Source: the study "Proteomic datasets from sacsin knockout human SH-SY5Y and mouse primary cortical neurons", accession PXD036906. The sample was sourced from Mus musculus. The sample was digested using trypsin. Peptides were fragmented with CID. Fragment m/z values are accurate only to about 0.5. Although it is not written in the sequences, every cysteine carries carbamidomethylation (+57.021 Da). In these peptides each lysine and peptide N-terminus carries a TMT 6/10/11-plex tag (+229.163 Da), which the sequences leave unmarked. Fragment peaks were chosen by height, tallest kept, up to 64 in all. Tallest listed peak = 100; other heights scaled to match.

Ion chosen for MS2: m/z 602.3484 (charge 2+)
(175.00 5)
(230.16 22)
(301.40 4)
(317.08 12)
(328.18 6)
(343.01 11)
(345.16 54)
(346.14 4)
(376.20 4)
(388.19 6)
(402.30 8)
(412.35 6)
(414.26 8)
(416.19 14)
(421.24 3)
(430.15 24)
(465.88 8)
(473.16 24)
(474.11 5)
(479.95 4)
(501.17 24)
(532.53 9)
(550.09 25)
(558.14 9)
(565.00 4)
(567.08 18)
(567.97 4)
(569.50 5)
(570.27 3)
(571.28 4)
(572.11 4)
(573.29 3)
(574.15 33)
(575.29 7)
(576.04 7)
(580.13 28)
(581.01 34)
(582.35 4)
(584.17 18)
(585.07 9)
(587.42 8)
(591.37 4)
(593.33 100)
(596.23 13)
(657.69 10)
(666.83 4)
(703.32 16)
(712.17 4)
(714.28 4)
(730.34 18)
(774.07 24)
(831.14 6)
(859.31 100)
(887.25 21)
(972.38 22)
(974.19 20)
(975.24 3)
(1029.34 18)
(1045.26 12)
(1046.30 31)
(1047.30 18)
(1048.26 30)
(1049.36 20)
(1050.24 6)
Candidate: SLATQELGR
ID confidence: 99%
Precursor mass error: +0.0 ppm
Intensity explained: 50%
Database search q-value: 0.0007
From protein: Plexin-C1 (Plxnc1, Q9QZC2)
Protein's organism: Mus musculus
Measured neutral mass: 1202.682 Da
Order taken from the database: T4-Q5
Fragment ions:
175.00	y1
317.08	b1
328.18	y3-NH3
345.16	y3
402.30	a2
430.15	b2
473.16	a3
501.17	b3
584.17	b4-H2O or y5-H2O
593.33	precursor-H2O^2
703.32	y6
712.17	b5-H2O
730.34	b5
774.07	y7
859.31	b6
887.25	y8
972.38	b7
1029.34	b8